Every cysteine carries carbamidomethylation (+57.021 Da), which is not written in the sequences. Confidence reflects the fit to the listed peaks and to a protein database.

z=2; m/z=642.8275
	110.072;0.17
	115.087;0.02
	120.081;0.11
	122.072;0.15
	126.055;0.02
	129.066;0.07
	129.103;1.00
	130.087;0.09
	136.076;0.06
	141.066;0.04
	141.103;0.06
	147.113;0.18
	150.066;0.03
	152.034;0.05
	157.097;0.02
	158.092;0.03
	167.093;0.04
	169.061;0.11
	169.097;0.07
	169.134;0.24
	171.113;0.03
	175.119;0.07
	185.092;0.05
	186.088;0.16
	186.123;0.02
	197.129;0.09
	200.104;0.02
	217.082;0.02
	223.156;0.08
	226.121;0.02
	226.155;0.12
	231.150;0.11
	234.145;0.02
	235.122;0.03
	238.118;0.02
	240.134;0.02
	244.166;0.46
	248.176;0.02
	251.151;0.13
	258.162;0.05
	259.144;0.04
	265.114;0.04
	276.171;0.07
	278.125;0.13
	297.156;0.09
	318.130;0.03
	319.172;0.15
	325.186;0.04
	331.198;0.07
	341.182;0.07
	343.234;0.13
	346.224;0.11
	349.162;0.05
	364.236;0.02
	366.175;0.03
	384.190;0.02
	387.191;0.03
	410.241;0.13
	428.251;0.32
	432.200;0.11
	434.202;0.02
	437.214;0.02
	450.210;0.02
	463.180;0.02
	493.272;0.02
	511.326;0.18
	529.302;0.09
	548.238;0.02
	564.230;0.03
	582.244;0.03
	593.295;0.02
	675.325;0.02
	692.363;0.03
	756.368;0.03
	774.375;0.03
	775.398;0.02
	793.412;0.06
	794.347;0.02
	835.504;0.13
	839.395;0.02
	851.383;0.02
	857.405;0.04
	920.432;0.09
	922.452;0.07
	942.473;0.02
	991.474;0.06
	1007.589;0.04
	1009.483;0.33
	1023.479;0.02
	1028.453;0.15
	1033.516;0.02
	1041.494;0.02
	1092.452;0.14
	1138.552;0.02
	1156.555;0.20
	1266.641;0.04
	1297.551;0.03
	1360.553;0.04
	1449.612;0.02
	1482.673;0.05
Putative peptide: KFSETYTPSPK (99%)
PTMs: none; Formula: C59H89N13O19; Calculated mass: 1283.6398 Da; Matched intensity: 47%; Cleavages seen: 10 of 10; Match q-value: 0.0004; Observed mass: 1283.640 Da; Stretches of unproven order: none
Explained peaks: 147.113: y1 +K, 244.166: y2 +P, 331.198: y3 +S, 428.251: y4 +P, 529.302: y5 +T, 692.363: y6 +Y, 793.412: y7 +T, 922.452: y8 +E, 1009.483: y9 +S, 1156.555: y10 +F, 276.171: b2 +KF, 593.295: b5 +SET, 857.405: b7 +YT, 1041.494: b9 +PS, 1138.552: b10 +P, 129.103: y1-H2O, 130.087: y1-NH3, 226.155: y2-H2O, 410.241: y4-H2O, 775.398: y7-H2O, 991.474: y9-H2O, 258.162: b2-H2O, 259.144: b2-NH3, 839.395: b7-H2O, 1023.479: b9-H2O, 248.176: a2, 318.130: internal SET, 120.081: Imm-F, 136.076: Imm-Y

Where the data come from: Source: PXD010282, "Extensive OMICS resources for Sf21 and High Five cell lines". Species in the dataset: Spodoptera frugiperda and Trichoplusia ni. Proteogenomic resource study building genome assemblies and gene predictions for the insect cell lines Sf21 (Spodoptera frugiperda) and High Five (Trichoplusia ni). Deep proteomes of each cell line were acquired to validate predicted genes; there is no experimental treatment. Sample details: strain: Sf21; material: cells; extract: tryptic peptides, high pH reversed-phase prefractionated; method: MaxQuant Andromeda peak list, HCD FTMS. Digestion protease: trypsin. Fragments with a clear isotope pattern were recalculated as singly charged ions.